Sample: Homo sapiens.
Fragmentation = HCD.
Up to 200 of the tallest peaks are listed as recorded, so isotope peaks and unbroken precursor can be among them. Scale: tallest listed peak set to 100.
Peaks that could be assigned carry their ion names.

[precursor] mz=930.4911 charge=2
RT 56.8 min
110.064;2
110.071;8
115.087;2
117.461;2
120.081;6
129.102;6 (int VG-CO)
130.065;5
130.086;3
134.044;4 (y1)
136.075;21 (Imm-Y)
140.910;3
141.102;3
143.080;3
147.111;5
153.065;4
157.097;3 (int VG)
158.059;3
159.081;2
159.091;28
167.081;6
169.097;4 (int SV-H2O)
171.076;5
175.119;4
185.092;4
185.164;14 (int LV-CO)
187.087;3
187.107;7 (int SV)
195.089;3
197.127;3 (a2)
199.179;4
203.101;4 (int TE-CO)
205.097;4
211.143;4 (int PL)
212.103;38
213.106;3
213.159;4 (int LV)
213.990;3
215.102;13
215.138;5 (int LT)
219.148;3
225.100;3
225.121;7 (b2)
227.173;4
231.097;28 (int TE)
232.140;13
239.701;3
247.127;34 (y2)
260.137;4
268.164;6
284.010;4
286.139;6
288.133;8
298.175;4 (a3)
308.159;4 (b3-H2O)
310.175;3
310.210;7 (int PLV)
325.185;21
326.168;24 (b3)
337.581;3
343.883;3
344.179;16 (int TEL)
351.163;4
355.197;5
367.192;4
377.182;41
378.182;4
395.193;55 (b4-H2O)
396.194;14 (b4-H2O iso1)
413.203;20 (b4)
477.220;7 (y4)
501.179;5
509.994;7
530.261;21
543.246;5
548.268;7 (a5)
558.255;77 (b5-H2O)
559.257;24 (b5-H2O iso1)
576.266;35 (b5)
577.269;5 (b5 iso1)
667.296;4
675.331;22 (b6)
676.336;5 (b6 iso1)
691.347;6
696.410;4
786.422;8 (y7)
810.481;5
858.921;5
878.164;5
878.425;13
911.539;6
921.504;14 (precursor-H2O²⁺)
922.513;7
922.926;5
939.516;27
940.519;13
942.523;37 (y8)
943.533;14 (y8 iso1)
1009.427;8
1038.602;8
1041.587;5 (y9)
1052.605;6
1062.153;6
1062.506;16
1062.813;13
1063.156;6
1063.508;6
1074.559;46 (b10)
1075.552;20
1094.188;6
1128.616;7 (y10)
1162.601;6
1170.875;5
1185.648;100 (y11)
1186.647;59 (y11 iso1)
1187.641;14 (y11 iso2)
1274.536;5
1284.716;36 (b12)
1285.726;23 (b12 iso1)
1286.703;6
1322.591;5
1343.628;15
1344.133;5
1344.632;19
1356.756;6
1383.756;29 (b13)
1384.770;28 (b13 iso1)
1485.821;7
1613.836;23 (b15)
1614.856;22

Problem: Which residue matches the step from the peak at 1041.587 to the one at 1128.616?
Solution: The match is serine (S): gap 87.029, residue mass 87.032.

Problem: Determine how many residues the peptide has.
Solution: 17 amino acid residues.

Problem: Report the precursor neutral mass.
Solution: 1858.968 Da, the result of (m/z minus 1.00728) times 2.

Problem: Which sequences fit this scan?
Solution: (pyro)-QLTSYVGSVRPLVTELD
ID confidence: near certain, 99%
Alternative assignments: none found

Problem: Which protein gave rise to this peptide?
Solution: Nuclear pore complex protein Nup107 (NUP107, P57740), residues 308 to 324.